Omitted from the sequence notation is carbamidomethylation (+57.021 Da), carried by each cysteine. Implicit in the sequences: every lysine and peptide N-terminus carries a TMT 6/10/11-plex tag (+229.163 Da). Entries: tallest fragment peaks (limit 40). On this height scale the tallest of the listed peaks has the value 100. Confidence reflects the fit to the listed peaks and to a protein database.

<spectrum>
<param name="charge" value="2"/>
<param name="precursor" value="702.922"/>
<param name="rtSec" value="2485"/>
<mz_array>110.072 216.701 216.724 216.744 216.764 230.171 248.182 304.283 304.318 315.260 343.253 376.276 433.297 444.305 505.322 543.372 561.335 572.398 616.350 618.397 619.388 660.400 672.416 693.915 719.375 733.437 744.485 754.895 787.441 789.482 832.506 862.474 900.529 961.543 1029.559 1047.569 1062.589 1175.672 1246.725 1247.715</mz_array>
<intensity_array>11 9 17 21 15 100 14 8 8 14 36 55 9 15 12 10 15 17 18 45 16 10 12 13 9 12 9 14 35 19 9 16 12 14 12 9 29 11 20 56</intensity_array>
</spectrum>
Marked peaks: whole tag 230.17, a1 315.26, b1 343.25, y1 376.28, b2 444.31, y2 505.32, b3 543.37, y3 618.40, b4 672.42, precursor-H2O(2+) 693.92, y4 733.44, b5 787.44, y5 862.47, b6 900.53, y6 961.54, b7 1029.56, y7 1062.59
Best match: LTVEDLEK, 99%
Chemical formula: C57[13C]8H111N11[15N]2O20
Intensity explained: 56%
Bonds covered: 7 of 7
From protein: Microtubule-associated protein RP/EB family member 1 (Mapre1, Q66HR2)
Protein positions: 205-212
Organism: Rattus norvegicus

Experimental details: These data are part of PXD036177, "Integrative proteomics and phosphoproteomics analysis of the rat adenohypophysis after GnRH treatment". Sample source (organism): Rattus norvegicus. Conditions of this sample: material: adenohypophysis; multiplexed conditions: negative control and GnRH (gonadorelin) treated. enzyme=trypsin. For these measurements the instrument was Q Exactive HF and fragmentation was done by HCD.